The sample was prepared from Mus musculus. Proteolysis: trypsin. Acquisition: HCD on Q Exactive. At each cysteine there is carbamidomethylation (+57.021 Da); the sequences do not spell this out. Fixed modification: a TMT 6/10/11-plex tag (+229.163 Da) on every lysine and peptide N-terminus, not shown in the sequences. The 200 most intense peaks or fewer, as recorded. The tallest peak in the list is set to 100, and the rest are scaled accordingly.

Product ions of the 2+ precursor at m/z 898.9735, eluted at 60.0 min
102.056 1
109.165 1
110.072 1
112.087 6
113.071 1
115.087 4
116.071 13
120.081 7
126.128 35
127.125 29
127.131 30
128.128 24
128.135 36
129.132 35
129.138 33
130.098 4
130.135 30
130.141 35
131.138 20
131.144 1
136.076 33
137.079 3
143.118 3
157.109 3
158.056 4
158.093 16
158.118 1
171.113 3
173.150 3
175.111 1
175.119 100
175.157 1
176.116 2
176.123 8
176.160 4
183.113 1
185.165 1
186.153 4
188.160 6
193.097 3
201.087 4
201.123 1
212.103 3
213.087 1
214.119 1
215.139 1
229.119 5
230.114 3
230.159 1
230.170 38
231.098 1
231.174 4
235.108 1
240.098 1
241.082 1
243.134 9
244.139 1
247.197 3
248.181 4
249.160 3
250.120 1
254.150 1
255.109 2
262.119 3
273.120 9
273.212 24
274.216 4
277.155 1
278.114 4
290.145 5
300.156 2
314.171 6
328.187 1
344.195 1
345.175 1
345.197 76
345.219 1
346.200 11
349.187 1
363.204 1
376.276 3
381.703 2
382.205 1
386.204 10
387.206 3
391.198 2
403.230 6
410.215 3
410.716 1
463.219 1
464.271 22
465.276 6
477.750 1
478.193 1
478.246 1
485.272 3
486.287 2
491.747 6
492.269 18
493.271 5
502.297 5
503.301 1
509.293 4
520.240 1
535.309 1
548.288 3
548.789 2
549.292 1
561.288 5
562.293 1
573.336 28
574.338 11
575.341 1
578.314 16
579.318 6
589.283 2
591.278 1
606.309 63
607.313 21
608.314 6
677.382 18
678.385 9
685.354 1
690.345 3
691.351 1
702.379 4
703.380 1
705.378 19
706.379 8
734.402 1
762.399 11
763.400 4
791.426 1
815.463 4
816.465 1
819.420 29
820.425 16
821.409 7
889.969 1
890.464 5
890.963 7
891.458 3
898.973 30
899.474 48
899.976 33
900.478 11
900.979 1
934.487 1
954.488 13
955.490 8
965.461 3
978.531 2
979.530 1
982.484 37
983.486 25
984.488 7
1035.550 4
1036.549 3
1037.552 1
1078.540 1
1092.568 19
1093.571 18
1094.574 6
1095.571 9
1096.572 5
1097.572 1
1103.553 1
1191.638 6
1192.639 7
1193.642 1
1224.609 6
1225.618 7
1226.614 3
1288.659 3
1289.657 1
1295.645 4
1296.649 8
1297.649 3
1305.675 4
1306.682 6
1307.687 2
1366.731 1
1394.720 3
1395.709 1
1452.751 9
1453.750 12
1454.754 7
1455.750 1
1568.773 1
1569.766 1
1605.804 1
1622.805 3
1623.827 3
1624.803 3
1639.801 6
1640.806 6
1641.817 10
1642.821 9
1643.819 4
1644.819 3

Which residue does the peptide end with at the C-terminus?
The residue is arginine (R).

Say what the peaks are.
y1 +R 175.119, y2 +D 290.145, y3 +L 403.230, y4 +V 502.297, y5 +A 573.336, y6 +Q(+0.98) 702.379, y7 +I 815.463, y8 +Y 978.531, y9 +G 1035.550, y10 +G 1092.568, y11 +V 1191.638, y12 +N 1305.675, y13 +F 1452.751, b1 +D 345.197, b2 +F 492.269, b3 +N 606.309, b4 +V 705.378, b5 +G 762.399, b6 +G 819.420, b7 +Y 982.484, b8 +I 1095.571, b9 +Q(+0.98) 1224.609, b10 +A 1295.645, b11 +V 1394.720, y1-H2O 157.109, y1-NH3 158.093, y2-NH3 273.120, y3-NH3 386.204, y4-NH3 485.272, y6-NH3 685.354, y12-NH3 1288.659, b3-NH3 589.283, b7-NH3 965.461, b8-NH3 1078.540, b13-NH3 1605.804, a2 464.271, a3 578.314, a4 677.382, a5 734.402, a6 791.426, a7 954.488, a11 1366.731, p-H2O^2 889.969, p-NH3^2 890.464, p^2 898.973, internal-AV-CO 143.118, internal-AV 171.113, internal-Q(+0.98)A 201.087, internal-LD-CO 201.123, internal-NV 214.119, internal-IQ(+0.98)-CO 215.139, internal-LD 229.119, internal-IQ(+0.98) 243.134, internal-YI-CO 249.160, internal-FN 262.119, internal-YI 277.155, internal-GGY 278.114, internal-Q(+0.98)AV 300.156, internal-IQ(+0.98)A 314.171, internal-VLD 328.187, internal-GGYI 391.198, internal-GYIQ(+0.98) 463.219, R-NH3 immonium 112.087, F immonium 120.081, Y immonium 136.076, whole tag 230.170, reporter 126.128, reporter 127.125, reporter 127.131, reporter 128.128, reporter 128.135, reporter 129.132, reporter 129.138, reporter 130.135, reporter 130.141, reporter 131.138, reporter 131.144, Y immonium 13C 137.079, y1 13C 176.123, whole tag 13C 231.174, internal-IQ(+0.98) 13C 244.139, b1 13C 346.200, y3-NH3 13C 387.206, a2 13C 465.276, b2 13C 493.271, y4 13C 503.301, y5 13C 574.338, y5 13C2 575.341, a3 13C 579.318, b3 13C 607.313, b3 13C2 608.314, a4 13C 678.385, y6 13C 703.380, b4 13C 706.379, b5 13C 763.400, y7 13C 816.465, b6 13C 820.425, p-NH3^2 13C 890.963, p-NH3^2 13C2 891.458, p^2 13C 899.474, p^2 13C2 899.976, p^2 13C3 900.478, a7 13C 955.490, y8 13C 979.530, b7 13C 983.486, b7 13C2 984.488, y9 13C 1036.549, y9 13C2 1037.552, y10 13C 1093.571, y10 13C2 1094.574, b8 13C 1096.572, b8 13C2 1097.572, y11 13C 1192.639, y11 13C2 1193.642, b9 13C 1225.618, b9 13C2 1226.614, y12-NH3 13C 1289.657, y13 13C 1453.750, y13 13C2 1454.754, y13 13C3 1455.750

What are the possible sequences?
DFNVGGYIQ(+0.98)AVLDR (99%)

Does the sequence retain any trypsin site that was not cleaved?
None present.

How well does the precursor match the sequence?
Compared with the calculated m/z (898.9727), the error amounts to +0.9 ppm.

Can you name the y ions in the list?
y1, y2, y3, y4, y5, y6, y7, y8, y9, y10, y11, y12 and y13.

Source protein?
Glycogen phosphorylase, muscle form (Pygm, Q9WUB3), residues 257 to 270 (shared; other genes: 1).